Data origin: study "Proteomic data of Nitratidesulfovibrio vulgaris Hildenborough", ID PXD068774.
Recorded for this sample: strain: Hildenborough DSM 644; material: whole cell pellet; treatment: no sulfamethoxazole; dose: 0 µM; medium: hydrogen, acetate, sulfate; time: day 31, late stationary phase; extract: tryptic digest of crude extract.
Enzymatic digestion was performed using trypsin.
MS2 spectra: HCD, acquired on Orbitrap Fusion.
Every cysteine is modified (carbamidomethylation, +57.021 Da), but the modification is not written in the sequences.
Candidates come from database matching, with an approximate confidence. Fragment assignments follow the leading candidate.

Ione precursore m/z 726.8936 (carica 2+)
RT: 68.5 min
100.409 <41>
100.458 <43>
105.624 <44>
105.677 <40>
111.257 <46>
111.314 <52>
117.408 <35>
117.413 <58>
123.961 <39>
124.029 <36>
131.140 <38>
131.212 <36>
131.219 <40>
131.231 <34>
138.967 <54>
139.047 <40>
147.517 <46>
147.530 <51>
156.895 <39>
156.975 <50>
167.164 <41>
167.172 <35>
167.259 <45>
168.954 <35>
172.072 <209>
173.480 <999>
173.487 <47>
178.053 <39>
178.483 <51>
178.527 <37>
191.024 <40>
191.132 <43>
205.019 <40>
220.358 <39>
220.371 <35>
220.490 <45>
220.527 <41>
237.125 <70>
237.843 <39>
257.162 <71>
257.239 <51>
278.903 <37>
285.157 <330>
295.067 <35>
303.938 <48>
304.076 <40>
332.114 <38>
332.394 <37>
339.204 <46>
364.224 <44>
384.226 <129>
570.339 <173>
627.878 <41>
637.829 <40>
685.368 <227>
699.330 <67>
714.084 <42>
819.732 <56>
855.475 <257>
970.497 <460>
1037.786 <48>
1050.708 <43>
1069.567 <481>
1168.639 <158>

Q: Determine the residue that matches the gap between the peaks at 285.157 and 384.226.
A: The match is valine (V): gap 99.069, residue mass 99.068.

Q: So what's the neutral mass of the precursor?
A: M = (m/z − 1.00728) × 2 = 1451.773 Da.

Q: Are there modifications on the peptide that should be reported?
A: No modifications to list.

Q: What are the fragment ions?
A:
m/z 1069.57: y10
m/z 970.50: y9
m/z 285.16: b3
m/z 855.48: y8
m/z 685.37: y6
m/z 172.07: b2
m/z 570.34: y5
m/z 1168.64: y11
m/z 384.23: b4
m/z 257.16: a3

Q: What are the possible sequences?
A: GNIVVDGIDINAPR
Certainty: 99%

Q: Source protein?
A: Amino acid ABC transporter, ATP-binding protein (DVU_0753, Q72E26), residues 57 to 70.

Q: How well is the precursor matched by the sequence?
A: Referenced to the computed m/z of 726.8939, the error is -0.4 ppm.